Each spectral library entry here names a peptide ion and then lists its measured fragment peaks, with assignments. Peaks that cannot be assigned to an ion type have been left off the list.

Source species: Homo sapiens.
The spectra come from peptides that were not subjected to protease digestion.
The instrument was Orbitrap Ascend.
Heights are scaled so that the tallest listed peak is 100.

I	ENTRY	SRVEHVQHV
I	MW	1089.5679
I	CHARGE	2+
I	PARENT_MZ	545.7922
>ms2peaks
mass=110.071;height=5 "imm(H)", mass=255.145;height=9 "y2", mass=365.193;height=1 "y3-H2O", mass=366.176;height=1 "y3-NH3", mass=472.250;height=1 "b4", mass=609.311;height=4 "b5",
mass=680.385;height=4 "a6", mass=708.380;height=8 "b6", mass=808.443;height=3 "a7", mass=836.438;height=26 "b7", mass=945.503;height=13 "a8", mass=973.499;height=17 "b8",
mass=1090.574;height=100 "p"
END
ID confidence: 99%

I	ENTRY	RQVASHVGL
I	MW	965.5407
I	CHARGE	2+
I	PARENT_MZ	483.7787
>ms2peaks
mass=110.071;height=8 "imm(H)", mass=129.102;height=2 "internal-VG-CO", mass=132.102;height=1 "y1", mass=157.098;height=1 "internal-VG", mass=189.124;height=2 "y2", mass=288.192;height=3 "y3",
mass=455.272;height=2 "b4", mass=514.311;height=2 "a5", mass=524.295;height=3 "b5-H2O", mass=542.305;height=16 "b5", mass=651.370;height=37 "a6", mass=661.353;height=12 "b6-H2O",
mass=679.364;height=100 "b6", mass=750.437;height=9 "a7", mass=778.432;height=24 "b7", mass=835.453;height=17 "b8", mass=966.548;height=86 "p"
END
ID confidence: 99%

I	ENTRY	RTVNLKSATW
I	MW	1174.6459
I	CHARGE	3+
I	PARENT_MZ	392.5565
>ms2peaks
mass=159.092;height=100 "imm(W)", mass=205.097;height=27 "y1", mass=400.242;height=11 "b7^2", mass=471.268;height=48 "b4", mass=477.279;height=12 "b9-H2O^2", mass=556.357;height=60 "a5",
mass=584.352;height=65 "b5", mass=712.450;height=17 "b6"
END
ID confidence: 99%

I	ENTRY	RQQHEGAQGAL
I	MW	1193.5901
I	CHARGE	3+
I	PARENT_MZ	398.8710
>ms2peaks
mass=110.071;height=11 "imm(H)", mass=132.102;height=11 "y1", mass=275.646;height=8 "b4^2", mass=488.224;height=10 "b9-NH3^2", mass=550.288;height=16 "b4", mass=736.350;height=65 "b6",
mass=779.386;height=17 "a7", mass=807.388;height=61 "b7", mass=935.445;height=56 "b8", mass=992.466;height=100 "b9"
END
ID confidence: 99%